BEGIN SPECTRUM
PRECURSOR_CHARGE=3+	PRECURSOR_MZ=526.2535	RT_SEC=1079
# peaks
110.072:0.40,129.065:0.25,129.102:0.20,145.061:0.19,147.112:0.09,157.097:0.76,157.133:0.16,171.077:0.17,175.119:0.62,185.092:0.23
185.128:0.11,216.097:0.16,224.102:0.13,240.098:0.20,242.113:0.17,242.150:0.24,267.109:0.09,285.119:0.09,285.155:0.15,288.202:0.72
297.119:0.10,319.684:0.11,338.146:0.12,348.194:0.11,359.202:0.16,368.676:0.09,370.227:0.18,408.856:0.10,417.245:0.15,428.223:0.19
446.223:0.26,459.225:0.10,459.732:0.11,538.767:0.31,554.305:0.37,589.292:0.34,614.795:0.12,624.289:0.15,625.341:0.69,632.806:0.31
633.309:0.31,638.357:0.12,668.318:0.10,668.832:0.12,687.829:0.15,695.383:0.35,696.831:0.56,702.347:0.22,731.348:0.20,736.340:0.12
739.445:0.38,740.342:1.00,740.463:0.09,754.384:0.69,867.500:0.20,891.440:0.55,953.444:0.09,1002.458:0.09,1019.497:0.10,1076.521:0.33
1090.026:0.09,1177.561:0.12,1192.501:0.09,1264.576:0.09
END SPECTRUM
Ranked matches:
* PSGASTGQHEAHELR [near certain, 99%]
Mods: none
Calculated mass: 1575.7390 Da
Matched intensity: 69%
Bonds covered: 14 of 14
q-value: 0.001
From protein: Enolase (ASPBRDRAFT_129036, A0A1L9UGE4)
Neutral mass: 1575.739 Da
Termini: one end was not made by the enzyme
Fragment annotation:
740.34 y14++
157.10 a2
288.20 y2
625.34 y5
754.38 y6
175.12 y1
696.83 y13++
891.44 y7
110.07 Imm-H
554.31 y4
589.29 y10++
1076.52 y9
633.31 y11++ 13C
632.81 y11++
538.77 y9++
446.22 y7++
129.07 internal GA
185.09 b2
731.35 y14-H2O++
145.06 internal SG
242.11 b3
216.10 internal SGA
417.25 y3
624.29 y11-NH3++
687.83 y13-H2O++
224.10 b3-H2O
338.15 internal HEA
1177.56 y10
1019.50 y8
668.32 y12++
1002.46 y8-NH3
267.11 internal HE

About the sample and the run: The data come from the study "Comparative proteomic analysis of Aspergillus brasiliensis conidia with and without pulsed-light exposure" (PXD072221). Biological source: Aspergillus brasiliensis CBS 101740. Shotgun proteomics compared Aspergillus brasiliensis conidia exposed to a high-fluence pulsed-light treatment (xenon lamp) with untreated conidia, to assess molecular alterations such as oxidative damage. Four biological replicates per condition, label-free. The sample: strain: CBS 101740; material: conidia; treatment: pulsed light; dose: 1.24 J/cm2. Cleavage enzyme: trypsin. Analysis was carried out on Q Exactive HF.